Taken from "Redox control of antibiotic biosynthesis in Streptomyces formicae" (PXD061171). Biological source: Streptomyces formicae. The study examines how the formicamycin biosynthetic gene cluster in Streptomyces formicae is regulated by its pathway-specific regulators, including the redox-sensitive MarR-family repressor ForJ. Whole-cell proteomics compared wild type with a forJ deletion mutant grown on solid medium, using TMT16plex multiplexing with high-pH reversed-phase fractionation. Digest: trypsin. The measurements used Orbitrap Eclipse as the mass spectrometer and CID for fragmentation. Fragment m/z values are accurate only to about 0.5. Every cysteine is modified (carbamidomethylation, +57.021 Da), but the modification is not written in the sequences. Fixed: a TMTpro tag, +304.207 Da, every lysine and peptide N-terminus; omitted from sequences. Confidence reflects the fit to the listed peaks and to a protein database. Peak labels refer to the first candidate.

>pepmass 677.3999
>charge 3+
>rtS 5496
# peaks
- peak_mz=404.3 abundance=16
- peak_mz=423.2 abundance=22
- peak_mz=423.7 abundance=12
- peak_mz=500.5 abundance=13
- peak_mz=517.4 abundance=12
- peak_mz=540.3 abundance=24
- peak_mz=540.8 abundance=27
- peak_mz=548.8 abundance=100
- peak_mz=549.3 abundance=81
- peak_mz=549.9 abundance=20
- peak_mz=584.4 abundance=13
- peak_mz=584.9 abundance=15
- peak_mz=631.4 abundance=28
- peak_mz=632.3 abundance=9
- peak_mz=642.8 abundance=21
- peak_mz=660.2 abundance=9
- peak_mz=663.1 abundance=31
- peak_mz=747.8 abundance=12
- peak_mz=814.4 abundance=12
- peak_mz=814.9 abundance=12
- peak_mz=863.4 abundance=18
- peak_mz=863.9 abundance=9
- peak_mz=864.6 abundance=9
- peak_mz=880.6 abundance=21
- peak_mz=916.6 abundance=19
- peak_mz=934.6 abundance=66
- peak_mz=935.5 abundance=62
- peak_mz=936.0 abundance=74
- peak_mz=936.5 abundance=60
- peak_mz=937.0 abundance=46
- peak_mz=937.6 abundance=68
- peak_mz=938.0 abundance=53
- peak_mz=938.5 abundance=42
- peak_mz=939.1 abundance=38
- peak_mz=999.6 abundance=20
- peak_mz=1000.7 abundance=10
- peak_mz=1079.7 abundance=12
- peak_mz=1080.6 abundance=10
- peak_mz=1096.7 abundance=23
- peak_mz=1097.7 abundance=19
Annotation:
m/z 999.6: y8
m/z 500.5: y8^2+
m/z 1096.7: y9
m/z 548.8: y9^2+
m/z 584.4: y10^2+
m/z 814.4: y14^2+
m/z 404.3: b1
m/z 517.4: b2
m/z 631.4: b3
m/z 863.4: b5
m/z 934.6: b6
m/z 1079.7: y9-NH3
m/z 916.6: b6-H2O
m/z 663.1: b10-H2O^2+
m/z 632.3: b3 M+1
m/z 1000.7: y8 M+1
m/z 1080.6: y9-NH3 M+1
m/z 1097.7: y9 M+1
Rank 1: VLNMTAPPTLLFRPR (90%)
Elemental formula: C87[13C]7H157N23[15N]2O22S
Theoretical neutral mass: 2029.1831 Da
Mass error: -2.6 ppm
Matched intensity: 37%
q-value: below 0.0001
Source protein: FAD-binding domain-containing protein (KY5_0682c, A0A291Q1T5)
Organism: Streptomyces formicae
Residues the ladder does not order: M4-T5, P8-R15